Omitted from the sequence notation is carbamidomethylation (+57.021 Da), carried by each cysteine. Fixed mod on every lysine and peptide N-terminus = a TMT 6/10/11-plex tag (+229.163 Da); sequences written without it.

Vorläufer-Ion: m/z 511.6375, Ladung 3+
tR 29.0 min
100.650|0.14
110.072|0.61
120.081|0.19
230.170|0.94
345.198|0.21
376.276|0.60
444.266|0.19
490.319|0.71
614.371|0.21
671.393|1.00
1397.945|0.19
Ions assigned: 376.276 = y1, 490.319 = y2, 444.266 = b2, 614.371 = b4, 671.393 = b5, 230.170 = tag ion
Rank 1: VDLGGVSSVNK [98%]
Molecular formula: C61[13C]8H119N15[15N]2O21
Precursor error: -4.5 ppm
Share of listed intensity explained: 73%
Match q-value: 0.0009
Neutral mass: 1531.891 Da
Order taken from the database: V1-D2, L3-G4, V6-V9

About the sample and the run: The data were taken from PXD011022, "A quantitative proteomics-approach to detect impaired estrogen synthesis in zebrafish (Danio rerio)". The sample was sourced from Danio rerio. Recorded for this sample: material: testis; time: 21 days exposure. The protein sample was treated with trypsin for digestion. Source instrument: Q Exactive.